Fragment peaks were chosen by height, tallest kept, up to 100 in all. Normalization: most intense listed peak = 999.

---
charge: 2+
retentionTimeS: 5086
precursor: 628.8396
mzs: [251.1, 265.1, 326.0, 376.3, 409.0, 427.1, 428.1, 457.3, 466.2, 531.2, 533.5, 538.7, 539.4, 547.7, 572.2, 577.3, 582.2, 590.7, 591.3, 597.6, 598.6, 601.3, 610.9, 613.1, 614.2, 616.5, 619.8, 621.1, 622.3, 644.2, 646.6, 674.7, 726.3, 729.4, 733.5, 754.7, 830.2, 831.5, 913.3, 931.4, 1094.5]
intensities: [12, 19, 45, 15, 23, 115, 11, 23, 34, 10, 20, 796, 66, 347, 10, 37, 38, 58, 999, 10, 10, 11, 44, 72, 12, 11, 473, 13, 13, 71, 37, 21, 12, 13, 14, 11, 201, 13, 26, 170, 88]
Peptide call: (tmt)-TVTLWTYSG (prob. 99%)
PTMs: a TMT 6/10/11-plex tag on the N-terminus
Elemental formula: C56[13C]4H90N11[15N]O17
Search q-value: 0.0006
Source protein: WD repeat-containing protein 47 (Wdr47, Q8CGF6)
Marked peaks: prec-H2O^2 at 619.8, b5 at 830.2, b6 at 931.4, y4 at 427.1, b7 at 1094.5, y5 at 613.1, b4 at 644.2, y3 at 326.0, b6-H2O at 913.3, y4-H2O at 409.0, y5 isotope at 614.2, y4 isotope at 428.1

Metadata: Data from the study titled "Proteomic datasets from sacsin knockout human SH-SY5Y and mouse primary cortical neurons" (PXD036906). The sample was taken from Mus musculus. Cleaved with trypsin. Fragmentation was done with CID. Fragment masses are of low resolution, good to about 0.5 m/z.